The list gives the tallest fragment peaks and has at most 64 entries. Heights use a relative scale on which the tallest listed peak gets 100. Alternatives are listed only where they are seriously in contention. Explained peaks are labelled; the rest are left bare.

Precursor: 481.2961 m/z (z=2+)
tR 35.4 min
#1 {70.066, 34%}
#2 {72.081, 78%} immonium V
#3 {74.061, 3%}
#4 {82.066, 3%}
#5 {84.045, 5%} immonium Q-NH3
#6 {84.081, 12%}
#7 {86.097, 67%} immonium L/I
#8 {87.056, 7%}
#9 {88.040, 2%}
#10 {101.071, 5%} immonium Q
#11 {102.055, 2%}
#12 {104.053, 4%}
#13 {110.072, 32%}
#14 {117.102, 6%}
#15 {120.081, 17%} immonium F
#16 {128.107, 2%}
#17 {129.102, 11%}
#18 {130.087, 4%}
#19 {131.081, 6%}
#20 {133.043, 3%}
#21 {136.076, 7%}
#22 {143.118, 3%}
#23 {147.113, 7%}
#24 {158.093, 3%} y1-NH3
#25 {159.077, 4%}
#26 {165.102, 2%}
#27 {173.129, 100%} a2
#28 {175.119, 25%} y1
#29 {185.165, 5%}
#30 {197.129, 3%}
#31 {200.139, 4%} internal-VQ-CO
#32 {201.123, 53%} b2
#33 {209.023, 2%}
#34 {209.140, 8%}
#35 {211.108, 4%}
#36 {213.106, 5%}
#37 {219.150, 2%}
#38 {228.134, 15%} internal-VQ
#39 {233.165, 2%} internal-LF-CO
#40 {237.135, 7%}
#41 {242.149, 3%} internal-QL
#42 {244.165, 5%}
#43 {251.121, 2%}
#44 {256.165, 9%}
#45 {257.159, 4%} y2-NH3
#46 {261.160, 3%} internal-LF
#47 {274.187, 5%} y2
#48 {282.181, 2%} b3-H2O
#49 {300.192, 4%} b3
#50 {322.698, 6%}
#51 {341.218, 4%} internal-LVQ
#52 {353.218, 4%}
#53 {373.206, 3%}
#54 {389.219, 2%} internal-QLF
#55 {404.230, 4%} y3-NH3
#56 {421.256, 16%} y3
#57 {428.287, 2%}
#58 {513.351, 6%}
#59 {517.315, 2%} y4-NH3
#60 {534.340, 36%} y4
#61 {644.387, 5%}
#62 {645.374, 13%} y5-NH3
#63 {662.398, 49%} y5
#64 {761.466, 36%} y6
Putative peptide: SLVQLFVR
Confidence: 0.99
Runners-up: none in contention
Modified residues: none; Error: +2.1 ppm; Bond coverage: 6 of 7; Protein match: PCI domain-containing protein (M513_09619, A0A085N885); Location: 334-341; Protein's organism: Trichuris suis

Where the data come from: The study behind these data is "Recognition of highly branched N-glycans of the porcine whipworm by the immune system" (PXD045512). Derived from Trichuris suis. The study characterises N-glycans of the porcine whipworm Trichuris suis and tests their recognition by lectins, C-reactive protein and infected pig sera using a natural glycan microarray. The deposited LC-MS/MS run is a proteomic identification of a selected SDS-PAGE gel band from worm material. SDS-PAGE band excised, reduced, alkylated, in-gel trypsin digestion; nano-LC on Acclaim PepMap C18 (25 cm) with acetonitrile/formic acid gradient; Q Exactive HF Orbitrap, positive mode, top-10 HCD data-dependent acquisition. The digest was prepared with trypsin.